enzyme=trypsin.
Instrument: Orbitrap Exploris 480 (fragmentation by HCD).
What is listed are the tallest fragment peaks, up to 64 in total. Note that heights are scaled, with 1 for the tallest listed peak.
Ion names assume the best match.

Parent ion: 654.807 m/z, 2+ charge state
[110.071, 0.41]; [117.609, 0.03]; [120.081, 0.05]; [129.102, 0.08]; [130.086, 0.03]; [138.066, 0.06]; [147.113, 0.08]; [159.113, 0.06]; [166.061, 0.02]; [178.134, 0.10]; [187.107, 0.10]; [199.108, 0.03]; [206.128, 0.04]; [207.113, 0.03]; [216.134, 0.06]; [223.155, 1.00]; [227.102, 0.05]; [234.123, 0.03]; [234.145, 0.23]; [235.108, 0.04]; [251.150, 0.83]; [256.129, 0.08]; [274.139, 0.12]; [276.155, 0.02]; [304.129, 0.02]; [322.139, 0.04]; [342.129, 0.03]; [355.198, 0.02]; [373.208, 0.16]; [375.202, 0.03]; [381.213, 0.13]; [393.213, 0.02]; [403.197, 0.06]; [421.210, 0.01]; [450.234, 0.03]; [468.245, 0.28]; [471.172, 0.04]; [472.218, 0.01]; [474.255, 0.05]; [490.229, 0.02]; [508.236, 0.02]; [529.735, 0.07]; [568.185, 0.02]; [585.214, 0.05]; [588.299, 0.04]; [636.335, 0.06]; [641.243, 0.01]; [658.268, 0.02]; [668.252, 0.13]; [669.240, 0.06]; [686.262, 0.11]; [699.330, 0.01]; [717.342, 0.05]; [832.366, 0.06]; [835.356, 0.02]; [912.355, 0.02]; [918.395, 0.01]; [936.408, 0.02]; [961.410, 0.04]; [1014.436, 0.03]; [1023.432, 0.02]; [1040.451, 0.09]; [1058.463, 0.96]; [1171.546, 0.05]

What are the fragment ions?
147.113  y_1 +K
276.155  y_2 +E
373.208  y_3 +P
474.255  y_4 +T
588.299  y_5 +N
717.342  y_6 +E
832.366  y_7 +D
961.410  y_8 +E
1058.463  y_9 +P
529.735  y_9^2
1171.546  y_10 +L
251.150  b_2 +HL
835.356  b_7
936.408  b_8 +T
129.102  y_1-H2O
130.086  y_1-NH3
355.198  y_3-H2O
699.330  y_6-H2O
1040.451  y_9-H2O
918.395  b_8-H2O
223.155  a_2
199.108  int. TP
227.102  int. PE
342.129  int. PED
471.172  int. PEDE
585.214  int. PEDEN
686.262  int. PEDENT
110.071  Imm-H

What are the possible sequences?
1. HLPEDENTPEK, probability 0.99

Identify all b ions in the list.
b2, b7 and b8.

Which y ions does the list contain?
y1, y2, y3, y4, y5, y6, y7, y8, y9 and y10.

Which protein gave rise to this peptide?
Recoverin (RCVRN, P21457), residues 140 to 150.